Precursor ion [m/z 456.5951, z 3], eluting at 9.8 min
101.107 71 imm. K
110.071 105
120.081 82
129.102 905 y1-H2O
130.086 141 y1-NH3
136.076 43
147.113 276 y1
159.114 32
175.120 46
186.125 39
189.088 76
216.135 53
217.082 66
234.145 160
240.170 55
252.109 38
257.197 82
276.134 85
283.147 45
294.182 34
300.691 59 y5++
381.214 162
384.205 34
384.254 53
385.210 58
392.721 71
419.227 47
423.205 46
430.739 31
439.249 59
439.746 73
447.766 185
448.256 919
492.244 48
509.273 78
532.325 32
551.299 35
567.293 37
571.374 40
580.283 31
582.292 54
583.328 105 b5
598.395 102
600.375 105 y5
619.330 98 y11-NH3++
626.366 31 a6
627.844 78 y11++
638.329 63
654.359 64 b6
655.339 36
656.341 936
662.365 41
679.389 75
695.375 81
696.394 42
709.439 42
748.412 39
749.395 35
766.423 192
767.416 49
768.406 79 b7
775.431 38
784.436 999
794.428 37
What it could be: {"IDRPTANPDKIK": 0.90}
PTMs: none; Formula: C59H102N18O19; Theoretical neutral mass: 1366.7569 Da; Precursor error: +4.8 ppm; Protein match: Translation initiation factor IF-2 (infB, F0RCH9); Position in protein: 557-568; Measured neutral mass: 1366.763 Da
Likely co-fragmented peptide: KKFQFSK, 2+, precursor 456.77. Ions: y2 234.145, b2 257.197, y3 381.214, y4 509.273, b4 532.325, y5 656.341, b6 766.423, y6 784.436

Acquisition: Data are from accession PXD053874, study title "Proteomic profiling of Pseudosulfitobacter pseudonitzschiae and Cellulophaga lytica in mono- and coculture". Species listed for the study: Cellulophaga lytica and Pseudosulfitobacter pseudonitzschiae. Sample conditions: material: cells from agar colonies; medium: RMAR agar (1.2% agar). Protease: trypsin. Instrument: Orbitrap Exploris 480, HCD.